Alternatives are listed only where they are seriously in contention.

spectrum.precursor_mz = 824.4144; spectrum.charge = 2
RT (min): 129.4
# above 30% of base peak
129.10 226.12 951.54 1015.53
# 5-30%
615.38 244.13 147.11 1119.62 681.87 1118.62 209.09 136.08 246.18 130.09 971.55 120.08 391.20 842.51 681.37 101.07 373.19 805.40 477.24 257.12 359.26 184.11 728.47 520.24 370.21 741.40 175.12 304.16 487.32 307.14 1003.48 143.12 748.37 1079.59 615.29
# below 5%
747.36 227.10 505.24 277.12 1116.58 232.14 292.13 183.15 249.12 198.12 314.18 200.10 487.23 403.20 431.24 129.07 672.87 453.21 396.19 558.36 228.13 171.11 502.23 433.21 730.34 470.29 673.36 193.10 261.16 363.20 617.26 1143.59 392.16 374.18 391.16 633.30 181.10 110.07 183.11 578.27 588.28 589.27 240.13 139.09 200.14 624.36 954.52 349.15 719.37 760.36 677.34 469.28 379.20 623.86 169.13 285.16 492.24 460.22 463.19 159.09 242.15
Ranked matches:
#1 GLGGGYQPIGAVM(ox)AQGR - very high
Mods: oxidation on M13
Matched intensity: 23%
Bond coverage: 13 of 16
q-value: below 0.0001
Source protein: Aminotransferase, class III (L490_3054, A0ABR4RB71)
Protein's organism: Bordetella bronchiseptica
Observed mass: 1646.814 Da
What each peak is: 101.07 imm(Q) | 136.08 imm(Y) | 143.12 a2 | 171.11 b2 | 175.12 y1 | 200.14 a3 | 228.13 b3 | 232.14 y2 | 285.16 b4 | 403.20 y8++ | 431.24 y4 | 477.24 a6 | 487.23 b6-H2O | 505.24 b6 | 578.27 y5 | 615.29 b7-H2O | 633.30 b7 | 677.34 y6 | 730.34 b8 | 741.40 y8-CH4SO | 748.37 y7 | 805.40 y8 | 951.54 y10-CH4SO | 1015.53 y10 | 1079.59 y11-CH4SO | 1143.59 y11

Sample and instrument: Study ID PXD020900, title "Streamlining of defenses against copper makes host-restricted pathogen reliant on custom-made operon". The sample is from Bordetella bronchiseptica. Sample details: material: cells; medium: Stainer-Scholte medium. The protein sample was treated with trypsin for digestion. Mass spectrometer: Q Exactive.